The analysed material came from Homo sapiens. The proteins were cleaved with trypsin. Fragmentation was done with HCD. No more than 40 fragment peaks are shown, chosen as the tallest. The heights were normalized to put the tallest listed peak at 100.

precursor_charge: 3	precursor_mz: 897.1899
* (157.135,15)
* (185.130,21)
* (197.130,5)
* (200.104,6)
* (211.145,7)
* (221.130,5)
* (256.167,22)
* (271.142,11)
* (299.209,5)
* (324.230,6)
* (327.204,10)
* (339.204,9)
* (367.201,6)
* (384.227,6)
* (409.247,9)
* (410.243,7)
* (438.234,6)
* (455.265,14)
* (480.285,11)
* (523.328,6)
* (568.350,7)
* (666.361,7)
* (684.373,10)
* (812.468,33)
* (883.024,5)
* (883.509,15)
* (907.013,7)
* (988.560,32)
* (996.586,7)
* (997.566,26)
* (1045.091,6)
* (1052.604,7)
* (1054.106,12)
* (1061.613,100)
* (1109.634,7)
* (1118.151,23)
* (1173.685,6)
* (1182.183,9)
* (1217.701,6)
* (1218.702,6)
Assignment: ALAAQLPVLPRSEVTFLAPVTRPDK (prob. 0.90)
Modified residues: none
Calculated monoisotopic mass: 2688.5327 Da
Bonds covered: 9 of 24
From protein: Oxaloacetate tautomerase FAHD2A, mitochondrial (FAHD2A, Q96GK7)
Organism: Homo sapiens
Marked peaks:
y7	812.468
y8 +A	883.509
y9 +L	996.586
y16++	907.013
y19++ +PVL	1061.613
y20++ +L	1118.151
y21++ +Q	1182.183
y22++ +A	1217.701
b2 +AL	185.130
b3 +A	256.167
b4 +A	327.204
b5 +Q	455.265
b6 +L	568.350
y19-H2O++	1052.604
y20-NH3++	1109.634
b5-NH3	438.234
a2	157.135
a4	299.209
int PV	197.130
int AQ	200.104
int LP	211.145
int AAQ	271.142
int QLP	339.204
int LAAQ	384.227
int AQLP	410.243
int PVTRPD	666.361